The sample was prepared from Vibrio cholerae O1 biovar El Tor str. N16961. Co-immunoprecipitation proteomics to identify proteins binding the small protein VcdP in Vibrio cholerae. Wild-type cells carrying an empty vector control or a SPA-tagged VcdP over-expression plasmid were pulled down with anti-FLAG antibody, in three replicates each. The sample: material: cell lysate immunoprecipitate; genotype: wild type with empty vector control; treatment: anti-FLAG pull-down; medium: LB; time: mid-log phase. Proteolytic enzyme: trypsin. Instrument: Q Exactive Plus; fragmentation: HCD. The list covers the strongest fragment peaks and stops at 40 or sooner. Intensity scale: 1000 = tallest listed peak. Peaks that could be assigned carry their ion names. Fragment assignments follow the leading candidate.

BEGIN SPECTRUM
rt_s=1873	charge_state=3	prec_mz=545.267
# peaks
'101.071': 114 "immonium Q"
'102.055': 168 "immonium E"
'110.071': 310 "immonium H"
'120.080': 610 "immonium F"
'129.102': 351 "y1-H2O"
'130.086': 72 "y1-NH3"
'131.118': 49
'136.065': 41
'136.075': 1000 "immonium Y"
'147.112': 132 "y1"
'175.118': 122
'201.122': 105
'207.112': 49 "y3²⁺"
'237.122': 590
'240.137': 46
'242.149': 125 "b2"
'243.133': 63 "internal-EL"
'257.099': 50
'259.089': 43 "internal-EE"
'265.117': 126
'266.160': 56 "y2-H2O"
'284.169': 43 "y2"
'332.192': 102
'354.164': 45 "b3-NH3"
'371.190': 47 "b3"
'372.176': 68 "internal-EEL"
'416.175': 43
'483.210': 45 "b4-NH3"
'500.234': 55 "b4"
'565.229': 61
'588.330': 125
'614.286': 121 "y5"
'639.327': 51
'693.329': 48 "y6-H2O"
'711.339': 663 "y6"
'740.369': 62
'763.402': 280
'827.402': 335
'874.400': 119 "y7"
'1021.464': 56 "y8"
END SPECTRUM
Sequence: IQEELFYPSNEHK, probability 99%
Modified residues: none
Bonds covered: 10 of 12
Protein: ATP-dependent RNA helicase RhlB (rhlB, Q9KV52)
Location: 231-243
Observed mass: 1632.779 Da
Order not shown by the fragments: I1-Q2, S9-N10